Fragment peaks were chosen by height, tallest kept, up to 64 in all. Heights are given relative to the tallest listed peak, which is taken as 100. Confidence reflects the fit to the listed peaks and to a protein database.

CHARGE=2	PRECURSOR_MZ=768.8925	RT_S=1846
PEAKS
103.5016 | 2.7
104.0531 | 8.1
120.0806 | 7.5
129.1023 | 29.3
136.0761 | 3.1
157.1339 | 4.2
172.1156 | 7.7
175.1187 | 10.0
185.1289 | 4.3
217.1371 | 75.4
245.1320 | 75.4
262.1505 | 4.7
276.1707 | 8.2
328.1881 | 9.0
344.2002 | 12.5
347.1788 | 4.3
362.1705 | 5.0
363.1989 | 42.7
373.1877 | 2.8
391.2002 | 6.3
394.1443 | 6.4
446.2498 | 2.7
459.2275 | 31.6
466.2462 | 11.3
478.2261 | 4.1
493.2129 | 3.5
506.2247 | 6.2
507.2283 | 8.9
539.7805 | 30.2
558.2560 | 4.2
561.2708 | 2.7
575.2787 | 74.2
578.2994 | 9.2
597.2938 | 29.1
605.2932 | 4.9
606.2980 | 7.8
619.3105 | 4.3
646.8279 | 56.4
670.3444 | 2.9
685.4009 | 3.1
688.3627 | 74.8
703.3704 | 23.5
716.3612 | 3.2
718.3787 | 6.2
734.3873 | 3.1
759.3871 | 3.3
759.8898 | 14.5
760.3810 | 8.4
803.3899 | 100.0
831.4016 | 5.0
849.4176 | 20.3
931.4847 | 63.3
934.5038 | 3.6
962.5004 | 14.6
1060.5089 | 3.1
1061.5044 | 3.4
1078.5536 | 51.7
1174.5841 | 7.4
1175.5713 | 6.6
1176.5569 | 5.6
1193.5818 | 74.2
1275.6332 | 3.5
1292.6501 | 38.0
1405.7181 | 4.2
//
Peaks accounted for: y1 +R = 175.12; y2 +S = 262.15; y3 +T = 363.20; y4 +D = 478.23; y5 +P = 575.28; y6 +L = 688.36; y7 +D = 803.39; y8 +K = 931.48; y8++ = 466.25; y9 +F = 1078.55; y9++ = 539.78; y10 +D = 1193.58; y10++ = 597.29; y11 +V = 1292.65; y11++ = 646.83; y12++ +L = 703.37; b2 +ML = 245.13; b3 +V = 344.20; b4 +D = 459.23; b5 +F = 606.30; b6 +K = 734.39; b7 +D = 849.42; b8 +L = 962.50; b10 +PD = 1174.58; b11 +T = 1275.63; y5-NH3 = 558.26; y10-H2O = 1175.57; y10-NH3 = 1176.56; b7-H2O = 831.40; a2 = 217.14; a5 = 578.30; a8 = 934.50; precursor-H2O++ = 759.89; precursor-NH3++ = 760.38; internal-FK = 276.17; internal-LVD = 328.19; internal-VDF = 362.17; internal-DFK = 391.20; internal-DFKD = 506.22; immonium M = 104.05; immonium F = 120.08
Sequence: MLVDFKDLPDTSR
Probability: 0.99
Other contenders: none
Modified residues: none
Elemental formula: C67H109N17O22S
Monoisotopic mass: 1535.7654 Da
Matched intensity: 90%
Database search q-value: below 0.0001
Protein match: ABC transporter ATPase (Celly_2606, F0R9S8)
Protein's organism: Cellulophaga lytica
Neutral mass: 1535.770 Da

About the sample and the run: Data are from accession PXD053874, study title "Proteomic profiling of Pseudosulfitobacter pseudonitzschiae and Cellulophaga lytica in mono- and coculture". Species in the dataset: Cellulophaga lytica and Pseudosulfitobacter pseudonitzschiae. Recorded for this sample: material: cells from agar colonies; medium: RMAR agar (1.2% agar). Proteins were digested with trypsin. Mass spectrometer Orbitrap Exploris 480, fragmentation HCD.